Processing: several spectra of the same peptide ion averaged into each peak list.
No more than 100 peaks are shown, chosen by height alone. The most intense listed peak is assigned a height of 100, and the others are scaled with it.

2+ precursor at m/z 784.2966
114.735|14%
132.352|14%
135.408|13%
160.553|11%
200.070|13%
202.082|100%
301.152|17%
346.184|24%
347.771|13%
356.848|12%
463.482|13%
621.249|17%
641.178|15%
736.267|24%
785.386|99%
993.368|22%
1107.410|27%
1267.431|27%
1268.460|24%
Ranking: {"SNVC(cam)NEQDC(cam)N(deam)GNR": "98%"}
Formula: C56H90N22O27S2
Calculated monoisotopic mass: 1566.5787 Da
Cleavages seen: 6 of 12
Protein match: Pyrroloquinoline quinone transporter (pqqU, P76115)
Protein positions: 577-589
Organism: Escherichia coli
Fragment assignments: 346.184 [y3], 621.249 [y5], 736.267 [y6], 993.368 [y8], 1267.431 [y10], 202.082 [b2], 301.152 [b3]

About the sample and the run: The sample was prepared from Escherichia coli. Precursors were fragmented using HCD.